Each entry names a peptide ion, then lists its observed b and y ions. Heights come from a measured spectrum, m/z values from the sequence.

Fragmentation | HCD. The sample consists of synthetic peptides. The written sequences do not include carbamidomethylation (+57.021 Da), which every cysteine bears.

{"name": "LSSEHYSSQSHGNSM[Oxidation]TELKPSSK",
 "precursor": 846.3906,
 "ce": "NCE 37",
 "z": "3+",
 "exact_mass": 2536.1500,
 "mzs": [418.230, 234.145, 554.257, 321.177, 546.325, 659.409, 717.320, 1106.475, 889.499, 201.123, 147.113, 751.319, 939.882, 716.348, 622.271, 1123.566, 788.451, 992.457, 707.803, 1414.598, 1019.443, 910.926, 1646.780],
 "intensities": [100, 24, 19, 16, 14, 11, 11, 7, 7, 7, 6, 6, 5, 5, 4, 4, 4, 4, 4, 4, 3, 3, 3],
 "label": ["y4", "y2", "b5", "y3", "y5", "y6", "b6", "b10", "y8", "b2", "y1", "b14²⁺", "b17²⁺", "y13²⁺", "b11²⁺", "y10", "y7", "y18²⁺", "b13²⁺", "b13", "b9", "y17²⁺", "y15"]}

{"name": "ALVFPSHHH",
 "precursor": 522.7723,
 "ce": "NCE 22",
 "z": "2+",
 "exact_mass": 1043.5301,
 "mzs": [614.279, 284.197, 761.348, 430.712, 185.128, 381.178, 860.416, 156.077, 307.643, 889.468, 431.265, 487.254, 517.227, 430.195, 293.136, 528.318],
 "intensities": [100, 61, 60, 46, 39, 36, 29, 15, 13, 12, 10, 8, 6, 3, 2, 2],
 "label": ["y5", "b3", "y6", "y7²⁺", "b2", "y6²⁺", "y7", "y1", "y5²⁺", "b8", "b4", "y8²⁺", "y4", "y3", "y2", "b5"]}

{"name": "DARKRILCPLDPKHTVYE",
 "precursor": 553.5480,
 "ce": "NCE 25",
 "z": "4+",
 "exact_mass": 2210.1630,
 "mzs": [669.869, 437.227, 634.356, 311.124, 688.711, 148.060, 601.333, 612.356, 446.915, 567.651, 370.878, 873.446, 648.299, 782.443, 718.396, 507.287],
 "intensities": [100, 74, 62, 33, 23, 15, 6, 4, 3, 2, 1, 1, 1, 1, 1, 1],
 "label": ["b11²⁺", "y7²⁺", "b16³⁺", "y2", "b17³⁺", "y1", "b15³⁺", "b10²⁺", "b11³⁺", "b14³⁺", "b9³⁺", "y7", "y5", "b13²⁺", "b12²⁺", "b8²⁺"]}

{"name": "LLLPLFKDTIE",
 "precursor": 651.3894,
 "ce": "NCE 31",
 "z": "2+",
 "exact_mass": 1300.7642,
 "mzs": [227.175, 962.519, 481.763, 752.383, 605.314, 148.060, 538.305, 865.467, 1075.603, 340.259, 1041.634, 261.145, 437.312, 1154.718, 940.587, 697.465, 1188.688, 433.237, 550.396, 521.321, 477.219],
 "intensities": [100, 57, 38, 18, 14, 13, 9, 9, 8, 8, 5, 3, 1, 1, 1, 1, 1, 1, 1, 1, 1],
 "label": ["b2", "y8", "y8²⁺", "y6", "y5", "y1", "y9²⁺", "y7", "y9", "b3", "b9", "y2", "b4", "b10", "b8", "b6", "y10", "y7²⁺", "b5", "b9²⁺", "y4"]}

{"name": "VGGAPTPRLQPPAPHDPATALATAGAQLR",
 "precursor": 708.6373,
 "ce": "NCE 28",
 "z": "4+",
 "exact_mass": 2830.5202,
 "mzs": [544.320, 966.508, 716.405, 615.357, 787.442, 214.119, 175.119, 1023.050, 285.156, 879.468, 796.421, 1058.568, 157.097, 930.989, 487.299, 880.466, 849.798, 911.491, 288.203, 416.262, 644.674, 927.995, 738.907, 682.369, 746.897, 886.477],
 "intensities": [100, 48, 47, 40, 24, 24, 23, 22, 21, 19, 17, 15, 13, 13, 12, 10, 9, 8, 6, 6, 6, 6, 5, 5, 4, 4],
 "label": ["y5", "b20²⁺", "y7", "y6", "y8", "b3", "y1", "b21²⁺", "b4", "y18²⁺", "b16²⁺", "b22²⁺", "b2", "b19²⁺", "y4", "b18²⁺", "y25³⁺", "y28³⁺", "y2", "y3", "b20³⁺", "y19²⁺", "b15²⁺", "b21³⁺", "y15²⁺", "b28³⁺"]}

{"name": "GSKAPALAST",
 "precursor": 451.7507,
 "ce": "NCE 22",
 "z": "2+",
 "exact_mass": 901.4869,
 "mzs": [696.404, 207.098, 625.367, 348.706, 120.066, 783.436, 392.222, 344.193, 512.283, 313.187, 278.135, 559.309, 273.156, 758.441, 630.346, 145.061, 391.219, 441.246, 462.256],
 "intensities": [100, 65, 47, 35, 26, 24, 22, 11, 9, 8, 6, 6, 4, 4, 2, 2, 1, 1, 1],
 "label": ["b8", "y2", "b7", "b8²⁺", "y1", "b9", "b9²⁺", "b4", "b6", "b7²⁺", "y3", "y6", "b3", "y8", "y7", "b2", "y4", "b5", "y5"]}

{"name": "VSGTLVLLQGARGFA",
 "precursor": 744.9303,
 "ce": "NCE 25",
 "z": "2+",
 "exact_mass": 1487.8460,
 "mzs": [932.531, 819.447, 578.305, 706.363, 1031.600, 458.261, 557.329, 670.413, 626.872, 450.246, 1144.684, 598.362, 783.497, 345.177, 911.556, 521.283, 700.406, 1195.716, 187.108, 1302.753, 294.145, 1252.737, 237.123, 1039.615, 1389.785, 968.578, 1245.731, 572.846, 244.129, 651.880, 516.303, 695.396, 623.369],
 "intensities": [100, 73, 70, 65, 55, 48, 34, 22, 18, 17, 16, 16, 15, 13, 11, 11, 10, 10, 8, 6, 6, 5, 4, 3, 3, 3, 2, 2, 1, 1, 1, 1, 1],
 "label": ["y9", "y8", "y6", "y7", "y10", "b5", "b6", "b7", "b13²⁺", "y4", "y11", "b12²⁺", "b8", "b4", "b9", "y5", "b14²⁺", "b12", "b2", "y13", "y3", "b13", "y2", "b11", "y14", "b10", "y12", "y11²⁺", "b3", "y13²⁺", "y10²⁺", "y14²⁺", "y12²⁺"]}

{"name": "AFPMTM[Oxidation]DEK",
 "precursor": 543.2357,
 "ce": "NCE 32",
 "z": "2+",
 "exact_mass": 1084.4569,
 "mzs": [434.183, 867.359, 276.155, 639.265, 770.306, 219.113, 147.113, 391.182, 538.218, 507.717, 316.166],
 "intensities": [100, 51, 27, 25, 24, 13, 8, 3, 3, 2, 1],
 "label": ["y7²⁺", "y7", "y2", "y5", "y6", "b2", "y1", "y3", "y4", "y8²⁺", "b3"]}

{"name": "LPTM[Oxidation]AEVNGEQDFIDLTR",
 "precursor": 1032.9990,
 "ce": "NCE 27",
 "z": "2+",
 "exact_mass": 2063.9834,
 "mzs": [1307.623, 976.457, 1193.580, 1406.691, 504.278, 389.251, 1535.734, 758.375, 764.430, 659.307, 1606.771, 530.264, 1007.516, 459.227, 276.167, 879.457, 175.119, 872.418, 617.362, 312.192, 211.144, 1854.854, 1301.568, 1058.482, 1136.558, 1676.747, 927.931, 1448.636, 1753.806, 877.407, 1186.541, 1561.720, 1789.831],
 "intensities": [100, 66, 60, 57, 42, 40, 36, 35, 34, 33, 32, 25, 24, 21, 20, 20, 16, 16, 16, 12, 12, 11, 11, 9, 9, 8, 8, 5, 5, 5, 4, 4, 3],
 "label": ["y11", "y17²⁺", "y10", "y12", "y4", "y3", "y13", "b7", "y6", "b6", "y14", "b5", "y8", "b4", "y2", "y7", "y1", "b8", "y5", "b3", "b2", "y16", "b12", "b10", "y9", "b15", "y16²⁺", "b13", "y15", "y15²⁺", "b11", "b14", "b16"]}

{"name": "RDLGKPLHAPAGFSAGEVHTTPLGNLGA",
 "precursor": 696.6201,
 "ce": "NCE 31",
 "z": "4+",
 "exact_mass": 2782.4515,
 "mzs": [494.788, 842.107, 715.040, 804.092, 459.269, 681.357, 147.076, 785.085, 902.479, 852.944, 680.878, 988.569, 260.160, 647.674, 607.344, 724.394, 578.833, 1072.056, 570.336, 917.532, 780.473, 971.008, 759.912, 483.265, 641.362, 788.423, 543.314, 667.389, 1021.532, 272.135, 747.391, 706.364, 879.801, 1262.656, 544.309, 568.965, 712.362, 374.203],
 "intensities": [100, 79, 38, 29, 26, 24, 24, 18, 18, 17, 15, 14, 11, 11, 11, 11, 10, 9, 9, 8, 7, 7, 6, 6, 5, 5, 4, 4, 4, 4, 4, 2, 2, 2, 1, 1, 1, 1],
 "label": ["b9²⁺", "b25³⁺", "b21³⁺", "b24³⁺", "b8²⁺", "b20³⁺", "y2", "b23³⁺", "b18²⁺", "b17²⁺", "b13²⁺", "b9", "y3", "b19³⁺", "b12²⁺", "b14²⁺", "b11²⁺", "b21²⁺", "b5", "b8", "b7", "b19²⁺", "b15²⁺", "b14³⁺", "y7", "b16²⁺", "b10²⁺", "b6", "b20²⁺", "b2", "b22³⁺", "y22³⁺", "b26³⁺", "b25²⁺", "y6", "b17³⁺", "y15²⁺", "y4"]}